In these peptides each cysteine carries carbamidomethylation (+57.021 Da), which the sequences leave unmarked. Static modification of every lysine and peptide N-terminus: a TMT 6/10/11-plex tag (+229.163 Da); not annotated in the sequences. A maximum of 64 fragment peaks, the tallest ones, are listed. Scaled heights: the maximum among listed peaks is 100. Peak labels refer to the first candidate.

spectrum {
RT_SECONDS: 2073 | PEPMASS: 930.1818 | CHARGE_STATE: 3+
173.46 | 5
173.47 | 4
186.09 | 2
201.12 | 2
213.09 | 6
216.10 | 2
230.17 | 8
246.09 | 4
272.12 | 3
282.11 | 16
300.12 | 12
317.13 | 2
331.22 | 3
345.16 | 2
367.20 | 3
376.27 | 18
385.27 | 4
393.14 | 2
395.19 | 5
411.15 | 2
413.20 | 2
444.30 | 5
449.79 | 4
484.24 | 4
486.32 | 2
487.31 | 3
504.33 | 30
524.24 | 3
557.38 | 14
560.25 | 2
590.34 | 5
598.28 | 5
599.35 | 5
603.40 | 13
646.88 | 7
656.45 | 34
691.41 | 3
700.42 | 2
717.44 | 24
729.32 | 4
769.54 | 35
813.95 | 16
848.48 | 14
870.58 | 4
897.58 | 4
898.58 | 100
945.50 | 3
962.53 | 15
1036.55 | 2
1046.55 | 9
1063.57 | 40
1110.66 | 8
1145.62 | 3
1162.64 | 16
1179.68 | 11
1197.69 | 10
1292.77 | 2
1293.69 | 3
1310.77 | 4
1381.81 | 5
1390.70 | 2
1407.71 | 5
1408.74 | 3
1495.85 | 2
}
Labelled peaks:
  898.58 b6
  1063.57 y7
  769.54 b5
  656.45 b4
  504.33 y2
  717.44 y4
  376.27 y1
  1162.64 y8
  282.11 internal PDS-H2O
  962.53 y6
  557.38 b3
  848.48 y5
  603.40 y3
  300.12 internal PDS
  1179.68 b9-H2O
  1197.69 b9
  1046.55 y7-NH3
  1110.66 b8
  230.17 intact tag
  213.09 internal PD
  1407.71 y10
  1381.81 b11
  598.28 internal PDSLAN
  444.30 b2
  870.58 a6
  246.09 internal NM
  1310.77 b10
  484.24 internal PDSLA
  1145.62 y8-NH3
  331.22 b1
  1293.69 y9
  487.31 y2-NH3
  945.50 y6-NH3
  1390.70 y10-NH3
  1292.77 b10-H2O
  1495.85 b12
  700.42 y4-NH3
  216.10 internal TN
  317.13 internal ANM
  186.09 internal AN
  486.32 y2-H2O
  345.16 internal NMV
  413.20 internal PDSL
  201.12 internal SL
Ranked matches:
#1 TILVIEPDSLANMVTNMNVQK (near certain)
PTMs: only the fixed ones; Formula: C116[13C]8H212N28[15N]2O37S2; Error: -1.6 ppm; Explained intensity: 86%; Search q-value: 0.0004

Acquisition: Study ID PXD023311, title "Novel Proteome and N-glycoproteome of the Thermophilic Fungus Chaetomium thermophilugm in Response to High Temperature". The specimen is from Thermochaetoides thermophila. Conditions of this sample: strain: CGMCC 3.17990; material: mycelium; medium: CCM medium; time: 3 days growth; temperature: 30, 50 and 55 °C mixed in one TMT set; fraction: 2. The proteins were cleaved with trypsin. Fragment spectra were generated by HCD and measured on Q Exactive Plus.